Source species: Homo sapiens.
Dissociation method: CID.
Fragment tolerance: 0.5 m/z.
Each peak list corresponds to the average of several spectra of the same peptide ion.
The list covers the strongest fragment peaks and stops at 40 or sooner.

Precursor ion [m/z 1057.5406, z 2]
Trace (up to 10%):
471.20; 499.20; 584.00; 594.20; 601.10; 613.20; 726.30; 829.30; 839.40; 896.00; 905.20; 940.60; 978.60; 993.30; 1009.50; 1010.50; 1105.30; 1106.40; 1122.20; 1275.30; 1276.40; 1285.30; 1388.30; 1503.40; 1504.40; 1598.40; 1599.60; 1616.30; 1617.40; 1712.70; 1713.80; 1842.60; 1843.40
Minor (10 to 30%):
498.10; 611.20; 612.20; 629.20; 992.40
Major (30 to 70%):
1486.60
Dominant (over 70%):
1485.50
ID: SAGWNIPIGLLYCDLPEPR [0.99]
Modifications: none
Elemental formula: C97H148N24O27S
Calculated mass: 2113.0666 Da
Share of listed intensity explained: 80%
Protein's organism: Homo sapiens
Identified fragments:
  498.10 y4
  611.20 y5
  829.30 y7
  1105.30 y9
  1275.30 y11
  1485.50 y13
  1712.70 y15
  978.60 y17^2
  629.20 b6
  839.40 b8
  1009.50 b10
  1285.30 b12
  1503.40 b14
  1842.60 b17
  594.20 y5-NH3
  601.10 a6
  992.40 y8 or b10-NH3
  499.20 y4 iso1
  1010.50 b10 iso1
  1106.40 y9 iso1
  1276.40 y11 iso1
  1486.60 y13 iso1
  1504.40 b14 iso1
  1843.40 b17 iso1